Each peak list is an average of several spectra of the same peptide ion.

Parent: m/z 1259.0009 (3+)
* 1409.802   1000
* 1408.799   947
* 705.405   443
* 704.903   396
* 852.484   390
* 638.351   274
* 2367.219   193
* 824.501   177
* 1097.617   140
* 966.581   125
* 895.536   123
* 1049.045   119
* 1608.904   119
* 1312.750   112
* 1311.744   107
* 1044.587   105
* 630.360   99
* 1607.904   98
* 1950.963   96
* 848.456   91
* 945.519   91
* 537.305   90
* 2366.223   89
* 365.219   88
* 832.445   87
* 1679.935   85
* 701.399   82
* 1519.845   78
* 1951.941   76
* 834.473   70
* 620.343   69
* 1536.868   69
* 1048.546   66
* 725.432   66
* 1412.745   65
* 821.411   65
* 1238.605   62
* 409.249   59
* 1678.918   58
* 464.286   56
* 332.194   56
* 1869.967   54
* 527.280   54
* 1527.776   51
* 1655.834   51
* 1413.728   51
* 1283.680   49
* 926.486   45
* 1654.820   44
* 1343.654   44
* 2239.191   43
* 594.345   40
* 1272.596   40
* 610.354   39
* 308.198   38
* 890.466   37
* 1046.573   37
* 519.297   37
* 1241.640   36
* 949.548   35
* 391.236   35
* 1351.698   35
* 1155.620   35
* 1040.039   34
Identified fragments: 332.194 y4 | 630.360 y7 +GLQ | 701.399 y8 +A | 832.445 y9 +M | 945.519 y10 +L | 1044.587 y11 +V | 1311.744 y14 +PAV | 1408.799 y15 +P | 704.903 y15++ | 1536.868 y16 +Q | 1607.904 y17 +A | 1678.918 y18 +A | 725.432 b6 | 824.501 b7 +V | 895.536 b8 +A | 966.581 b9 +A | 1097.617 b10 +M | 1283.680 b12 +GE | 1412.745 b13 +E | 1527.776 b14 +N[+0.9840] | 1655.834 b15 +Q | 1869.967 b17 +TL | 1049.045 b19++ +NL | 2239.191 b21 +AA | 2367.219 b22 +Q | 1519.845 y16-NH3 | 594.345 b5-H2O | 949.548 b9-NH3 | 926.486 b17-H2O++ | 1040.039 b19-H2O++ | 365.219 int PPAV | 464.286 int PPAVV | 705.405 y15++ isotope | 1312.750 y14 isotope | 1409.802 y15 isotope | 1413.728 b13 isotope | 1608.904 y17 isotope | 1679.935 y18 isotope
Matches: {"IVRNELVAAMGEEN[+0.9840]QTLNLAAQPPAVVLMAGLQGAGK": "85%", "IVRNELVAAMGEENQTLN[+0.9840]LAAQPPAVVLMAGLQGAGK": "10%"}
Positional isomers that this scan does not fully resolve.
PTMs: deamidation on N14; Formula: C163H276N46O52S2; Theoretical neutral mass: 3773.9808 Da; Cleavages seen: 21 of 36; Protein match: Signal recognition particle protein (ffh, P0AGD7); Protein's organism: Escherichia coli

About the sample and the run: Source species: Escherichia coli. Fragmentation was done with HCD.